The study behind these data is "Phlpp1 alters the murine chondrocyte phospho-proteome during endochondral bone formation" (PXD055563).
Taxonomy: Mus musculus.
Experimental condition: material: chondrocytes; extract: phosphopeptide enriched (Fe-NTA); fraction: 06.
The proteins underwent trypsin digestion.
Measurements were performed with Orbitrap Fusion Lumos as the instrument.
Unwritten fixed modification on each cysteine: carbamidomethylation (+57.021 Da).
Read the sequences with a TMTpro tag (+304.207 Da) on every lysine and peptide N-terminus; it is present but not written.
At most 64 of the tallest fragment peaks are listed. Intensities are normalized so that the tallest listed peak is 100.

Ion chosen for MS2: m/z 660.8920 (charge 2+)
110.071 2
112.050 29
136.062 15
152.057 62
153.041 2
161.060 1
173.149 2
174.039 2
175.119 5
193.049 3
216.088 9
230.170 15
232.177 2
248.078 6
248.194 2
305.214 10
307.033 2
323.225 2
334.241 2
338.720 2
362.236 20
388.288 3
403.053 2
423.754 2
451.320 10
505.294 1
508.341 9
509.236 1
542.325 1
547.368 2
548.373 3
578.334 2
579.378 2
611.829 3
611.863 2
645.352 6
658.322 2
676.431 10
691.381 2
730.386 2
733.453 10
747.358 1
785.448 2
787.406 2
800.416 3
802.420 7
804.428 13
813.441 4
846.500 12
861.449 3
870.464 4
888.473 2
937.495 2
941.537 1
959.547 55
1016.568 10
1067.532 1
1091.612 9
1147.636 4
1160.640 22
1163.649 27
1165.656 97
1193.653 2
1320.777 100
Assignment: GPEGAPGK - moderate, 70%; else GPEGPAGK - very weak, 25%
The order of two neighbouring residues is in doubt.
Labelled peaks (first sequence): 305.214 cleaved tag, 334.241 a1+, 338.720 y4++, 362.236 b1+, 451.320 y1+, 508.341 y2+, 509.236 PEGAPG internal, 645.352 b4+, 676.431 y4+, 733.453 y5+, 785.448 a6+, 813.441 b6+, 870.464 b7+, 941.537 y7-H2O+, 959.547 y7+, 1320.777 parent+